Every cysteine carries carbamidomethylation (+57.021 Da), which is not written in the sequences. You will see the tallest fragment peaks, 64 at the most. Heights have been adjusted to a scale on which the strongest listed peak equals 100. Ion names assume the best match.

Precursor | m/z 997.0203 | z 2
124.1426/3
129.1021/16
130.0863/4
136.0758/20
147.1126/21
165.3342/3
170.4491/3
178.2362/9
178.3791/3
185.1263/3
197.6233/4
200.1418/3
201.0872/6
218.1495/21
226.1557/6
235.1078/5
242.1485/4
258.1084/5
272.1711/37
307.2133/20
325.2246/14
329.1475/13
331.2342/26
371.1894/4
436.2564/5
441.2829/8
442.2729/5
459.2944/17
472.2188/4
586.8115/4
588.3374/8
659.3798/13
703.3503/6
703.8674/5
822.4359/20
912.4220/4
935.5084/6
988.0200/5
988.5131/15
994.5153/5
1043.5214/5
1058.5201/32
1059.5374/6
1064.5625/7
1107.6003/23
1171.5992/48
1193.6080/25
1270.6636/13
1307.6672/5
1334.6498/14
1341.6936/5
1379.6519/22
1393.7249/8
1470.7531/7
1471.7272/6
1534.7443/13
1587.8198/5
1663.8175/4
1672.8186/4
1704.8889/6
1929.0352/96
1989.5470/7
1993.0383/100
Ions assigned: y1 147.1126, y2 218.1495, y3 331.2342, y4 459.2944, y5 588.3374, y6 659.3798, y7 822.4359, y8 935.5084, y9 1064.5625, y10 1193.6080, y12 1393.7249, b2 226.1557, b3 325.2246, b9 1058.5201, b10 1171.5992, b11 1334.6498, b12^2+ 703.3503, b13 1534.7443, y1-H2O 129.1021, y1-NH3 130.0863, y4-H2O 441.2829, y4-NH3 442.2729, b3-H2O 307.2133, b4-NH3 436.2564, b9-CH4SO 994.5153, b10-CH4SO 1107.6003, b11-CH4SO 1270.6636, b13-CH4SO 1470.7531, precursor-H2O^2+ 988.0200, precursor-NH3^2+ 988.5131, precursor 1993.0383, int(AE) 201.0872, int(YA) 235.1078, int(QL) 242.1485, int(EQ) 258.1084, int(AEQ) 329.1475, Imm-Y 136.0758
Peptide matches:
* KPVQM(ox)SIEEIYAEQLAK (high, 99%)
Mods: oxidation on M5 | Theoretical neutral mass: 1992.0238 Da | Precursor mass error: +1.1 ppm | Bonds covered: 13 of 16 | From protein: Coatomer subunit gamma (LOC113502389, A0A7E5WGA9) | Protein positions: 597-613 | Organism: Trichoplusia ni | Order taken from the database: K1-P2, Q4-M5, S6-I7

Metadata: Species listed for the study: Spodoptera frugiperda and Trichoplusia ni. The protease used was trypsin. Processing: isotope clusters collapsed and converted to charge 1; other peaks left as measured.